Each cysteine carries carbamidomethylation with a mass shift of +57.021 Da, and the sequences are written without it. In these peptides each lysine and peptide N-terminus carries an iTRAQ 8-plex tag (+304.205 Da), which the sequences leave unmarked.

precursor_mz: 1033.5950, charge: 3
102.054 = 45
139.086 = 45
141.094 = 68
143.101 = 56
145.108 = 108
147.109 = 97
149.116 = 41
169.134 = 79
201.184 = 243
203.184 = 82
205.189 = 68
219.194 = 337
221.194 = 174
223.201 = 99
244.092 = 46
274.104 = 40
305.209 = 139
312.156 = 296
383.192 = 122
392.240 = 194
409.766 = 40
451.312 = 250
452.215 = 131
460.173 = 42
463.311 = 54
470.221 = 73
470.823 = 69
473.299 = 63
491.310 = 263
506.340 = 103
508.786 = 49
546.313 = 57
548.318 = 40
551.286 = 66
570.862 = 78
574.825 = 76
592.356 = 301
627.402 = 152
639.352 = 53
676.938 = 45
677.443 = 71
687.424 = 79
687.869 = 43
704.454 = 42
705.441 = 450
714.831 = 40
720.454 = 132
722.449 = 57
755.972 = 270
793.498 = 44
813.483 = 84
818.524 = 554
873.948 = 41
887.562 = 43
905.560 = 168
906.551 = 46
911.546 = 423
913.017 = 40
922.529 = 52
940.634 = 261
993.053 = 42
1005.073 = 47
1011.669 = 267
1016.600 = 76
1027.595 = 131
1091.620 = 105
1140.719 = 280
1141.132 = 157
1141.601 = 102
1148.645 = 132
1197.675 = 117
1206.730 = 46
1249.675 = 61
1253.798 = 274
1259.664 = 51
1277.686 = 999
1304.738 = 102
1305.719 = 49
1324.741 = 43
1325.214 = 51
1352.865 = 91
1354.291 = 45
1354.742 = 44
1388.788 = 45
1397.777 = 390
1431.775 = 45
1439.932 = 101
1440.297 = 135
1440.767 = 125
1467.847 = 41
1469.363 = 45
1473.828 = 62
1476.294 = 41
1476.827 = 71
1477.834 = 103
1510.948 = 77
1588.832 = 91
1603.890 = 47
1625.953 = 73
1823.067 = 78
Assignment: SVTILSEGGEPVDASVIEAGKK
ID confidence: 99%
Chemical formula: C115[13C]21H232N33[15N]3O44; Precursor error: -0.2 ppm; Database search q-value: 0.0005; Source protein: Cytosol aminopeptidase domain-containing protein (PTTT1_LOCUS52134, A0A8J9XCY1); Protein positions: 98-119; Species: Phaeodactylum tricornutum; Stretches of unproven order: E7-G8, P11-V12, G20-K21
Fragment ions:
451.312,y1
940.634,y3
470.823,y3^2
1011.669,y4
506.340,y4^2
1140.719,y5
570.862,y5^2
1253.798,y6
627.402,y6^2
1352.865,y7
676.938,y7^2
720.454,y8^2
1510.948,y9
755.972,y9^2
1625.953,y10
813.483,y10^2
911.546,y12^2
1141.132,y17^2
1197.675,y18^2
1304.738,y20^2
1354.291,y21^2
392.240,b1
491.310,b2
592.356,b3
705.441,b4
818.524,b5
905.560,b6
1091.620,b8
1148.645,b9
1277.686,b10
1473.828,b12
1588.832,b13
1324.741,b21^2
473.299,b2-18
687.424,b4-18
887.562,b6-18
1016.600,b7-18
1259.664,b10-18
463.311,a2
677.443,a4
1027.595,precursor-18^3
244.092,internal-EGG
274.104,internal-SEG
312.156,internal-PVD
383.192,internal-GEPV
470.221,internal-PVDAS
102.054,E immonium
305.209,cleaved tag

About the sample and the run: The sample comes from Phaeodactylum tricornutum. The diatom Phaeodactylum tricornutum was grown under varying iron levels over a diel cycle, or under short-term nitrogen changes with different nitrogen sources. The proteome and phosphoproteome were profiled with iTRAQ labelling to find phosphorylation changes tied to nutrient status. Sample conditions: material: cells. Digestion protease: trypsin. Instrument | LTQ Orbitrap Velos.